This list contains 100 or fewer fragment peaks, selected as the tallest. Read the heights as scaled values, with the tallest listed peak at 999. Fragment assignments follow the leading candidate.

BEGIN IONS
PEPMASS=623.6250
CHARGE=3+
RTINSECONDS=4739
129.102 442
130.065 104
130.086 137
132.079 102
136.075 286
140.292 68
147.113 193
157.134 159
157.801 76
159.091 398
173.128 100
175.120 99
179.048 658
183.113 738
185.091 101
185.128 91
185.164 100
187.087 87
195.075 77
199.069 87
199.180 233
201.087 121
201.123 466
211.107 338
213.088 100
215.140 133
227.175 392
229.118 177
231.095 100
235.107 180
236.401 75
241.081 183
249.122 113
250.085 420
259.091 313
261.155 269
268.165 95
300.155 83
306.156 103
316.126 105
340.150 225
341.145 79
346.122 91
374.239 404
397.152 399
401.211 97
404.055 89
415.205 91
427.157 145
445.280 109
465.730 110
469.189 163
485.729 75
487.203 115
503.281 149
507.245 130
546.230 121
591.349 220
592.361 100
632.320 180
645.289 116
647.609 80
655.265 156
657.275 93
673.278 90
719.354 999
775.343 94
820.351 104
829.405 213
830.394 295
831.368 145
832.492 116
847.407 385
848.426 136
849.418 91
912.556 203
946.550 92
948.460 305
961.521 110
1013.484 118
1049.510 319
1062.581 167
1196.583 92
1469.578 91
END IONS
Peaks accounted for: y1+ +K at 147.113; y2+ +N at 261.155; y3+ +L at 374.239; y4+ +E at 503.281; y5+ +E at 632.320; y6+ +S at 719.354; y7+ +Q at 847.407; y8+ +T at 948.460; y9+ +T at 1049.510; y10+ +F at 1196.583; b2+ +EV at 229.118; b4+ +EE at 487.203; b5+ +W at 673.278; b6+ +F at 820.351; y1-H2O+ at 129.102; y1-NH3+ at 130.086; y7-H2O+ at 829.405; y7-NH3+ at 830.394; y7-H2O++ at 415.205; y8-H2O++ at 465.730; b2-H2O+ at 211.107; b3-H2O+ at 340.150; b4-H2O+ at 469.189; b5-H2O+ at 655.265; a2+ at 201.123; a5+ at 645.289; internal EE-CO at 231.095; internal EE-H2O at 241.081; internal FT at 249.122; internal EE at 259.091; internal EW at 316.126; internal SEE at 346.122; Imm-W at 159.091
Candidate: EVEEWFTTQSEELNK
Probability correct: 0.99
Chemical formula: C82H121N19O31
Theoretical neutral mass: 1867.8476 Da
Order taken from the database: E1-V2

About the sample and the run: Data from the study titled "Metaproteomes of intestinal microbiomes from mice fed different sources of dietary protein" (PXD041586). Recorded for this sample: strain: C57BL/6J; material: feces; treatment: 20% casein protein diet. Enzymatic digestion was performed using trypsin. Instrument: Q Exactive HF, HCD.